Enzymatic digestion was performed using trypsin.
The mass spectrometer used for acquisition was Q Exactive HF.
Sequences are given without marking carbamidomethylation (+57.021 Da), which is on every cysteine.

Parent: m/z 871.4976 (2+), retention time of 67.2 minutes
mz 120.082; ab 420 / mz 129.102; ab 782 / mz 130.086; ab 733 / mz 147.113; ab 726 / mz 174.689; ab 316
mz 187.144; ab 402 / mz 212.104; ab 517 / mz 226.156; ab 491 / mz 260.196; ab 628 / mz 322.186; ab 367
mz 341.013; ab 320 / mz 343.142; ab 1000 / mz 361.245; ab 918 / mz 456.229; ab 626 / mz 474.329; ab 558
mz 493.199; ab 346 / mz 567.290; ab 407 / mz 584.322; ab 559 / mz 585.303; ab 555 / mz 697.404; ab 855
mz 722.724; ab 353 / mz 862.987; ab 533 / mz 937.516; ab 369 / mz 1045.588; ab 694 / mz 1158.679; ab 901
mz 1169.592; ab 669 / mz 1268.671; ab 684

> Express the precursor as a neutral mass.
By the relation M = (m/z − 1.00728) × 2, M is 1740.981 Da.

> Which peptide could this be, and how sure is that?
KPNMIISVNGDVITIK
Estimated probability: 99%

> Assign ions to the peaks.
147.113 [y1+], 260.196 [y2+], 361.245 [y3+], 474.329 [y4+], 1045.588 [y10+], 1158.679 [y11+], 226.156 [b2+], 584.322 [b5+], 697.404 [b6+], 1169.592 [b11+], 585.303 [b11++], 1268.671 [b12+], 129.102 [y1-H2O+], 130.086 [y1-NH3+], 322.186 [b3-H2O+], 567.290 [b5-NH3+], 862.987 [precursor-NH3++], 212.104 [internal-PN], 343.142 [internal-PNM], 456.229 [internal-PNMI]

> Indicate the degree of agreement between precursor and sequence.
The theoretical value, m/z 871.4977, yields a relative error of -0.1 ppm.

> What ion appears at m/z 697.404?
m/z 697.404 is assigned as b6+, that is, the first 6 residues (KPNMII), charge 1+.

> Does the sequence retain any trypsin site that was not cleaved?
None present.